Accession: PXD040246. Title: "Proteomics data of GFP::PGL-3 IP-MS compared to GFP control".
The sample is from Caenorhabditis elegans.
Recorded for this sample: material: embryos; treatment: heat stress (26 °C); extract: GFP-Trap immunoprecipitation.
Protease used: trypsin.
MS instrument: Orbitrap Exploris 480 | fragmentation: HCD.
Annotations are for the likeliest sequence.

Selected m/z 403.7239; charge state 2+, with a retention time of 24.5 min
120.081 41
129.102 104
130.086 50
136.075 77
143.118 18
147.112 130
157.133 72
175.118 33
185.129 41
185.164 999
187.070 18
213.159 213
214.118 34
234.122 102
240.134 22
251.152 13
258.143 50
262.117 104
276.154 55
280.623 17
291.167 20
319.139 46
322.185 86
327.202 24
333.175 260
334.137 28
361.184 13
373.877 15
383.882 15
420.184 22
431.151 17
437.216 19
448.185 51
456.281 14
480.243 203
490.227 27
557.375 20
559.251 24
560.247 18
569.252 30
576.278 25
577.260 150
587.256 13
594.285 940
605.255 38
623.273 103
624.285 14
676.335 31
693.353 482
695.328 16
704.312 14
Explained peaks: 120.081 [F immonium], 129.102 [y1-H2O], 130.086 [y1-NH3], 147.112 [y1], 185.164 [a2], 187.070 [int(GE)], 213.159 [b2], 214.118 [int(VN)], 234.122 [int(NF-CO)], 258.143 [y2-H2O], 262.117 [int(NF)], 276.154 [y2], 319.139 [int(NFG)], 327.202 [b3], 333.175 [y3], 334.137 [int(FGE)], 361.184 [int(VNF)], 480.243 [y4], 576.278 [y5-H2O], 577.260 [y5-NH3], 594.285 [y5], 693.353 [y6]
Proposed peptide: LVNFGEK, 99%
Precursor error: -0.2 ppm
Bond coverage: 6 of 6
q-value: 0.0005
Source protein: Anamorsin homolog (T20B12.7, P41847)
Stretches of unproven order: none